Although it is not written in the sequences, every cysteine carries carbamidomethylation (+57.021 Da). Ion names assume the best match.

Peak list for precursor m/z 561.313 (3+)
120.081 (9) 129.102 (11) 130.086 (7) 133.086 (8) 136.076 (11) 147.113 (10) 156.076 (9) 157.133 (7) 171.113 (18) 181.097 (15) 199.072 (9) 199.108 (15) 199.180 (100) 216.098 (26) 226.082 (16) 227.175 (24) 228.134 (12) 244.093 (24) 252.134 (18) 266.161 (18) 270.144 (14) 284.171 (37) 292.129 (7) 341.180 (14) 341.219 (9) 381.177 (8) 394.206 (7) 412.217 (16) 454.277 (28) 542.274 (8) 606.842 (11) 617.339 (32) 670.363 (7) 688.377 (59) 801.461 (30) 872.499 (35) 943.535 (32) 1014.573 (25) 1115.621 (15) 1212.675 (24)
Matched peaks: 129.10 -> y1-18; 130.09 -> y1-17; 136.08 -> immonium Y; 147.11 -> y1; 171.11 -> internal-GL; 181.10 -> internal-PT-18; 199.11 -> internal-PT; 199.18 -> a2; 216.10 -> internal-NE-28; 226.08 -> internal-NE-18; 227.18 -> b2; 228.13 -> internal-IN; 244.09 -> internal-NE; 252.13 -> internal-PTA-18; 266.16 -> y2-18; 270.14 -> internal-PTA; 284.17 -> y2; 292.13 -> internal-AYG; 341.18 -> internal-PTAA; 341.22 -> b3; 412.22 -> internal-PTAAA; 454.28 -> y4; 606.84 -> y12(2+); 617.34 -> y5; 688.38 -> y6; 801.46 -> y7; 872.50 -> y8; 943.54 -> y9; 1014.57 -> y10; 1115.62 -> y11; 1212.68 -> y12
Assignment: IINEPTAAAIAYGLHK
Posterior probability: 0.99
Alternative assignments: nothing close
Modifications: none | Molecular formula: C77H124N20O22 | Bonds covered: 13 of 15 | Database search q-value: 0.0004 | Taxon: Plasmodium falciparum | Neutral mass: 1680.917 Da

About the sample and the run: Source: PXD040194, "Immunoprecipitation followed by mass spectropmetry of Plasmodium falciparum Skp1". The sample was taken from Plasmodium falciparum 3D7. The enzyme used for digestion was trypsin. Which instrument and fragmentation? Q Exactive HF and HCD.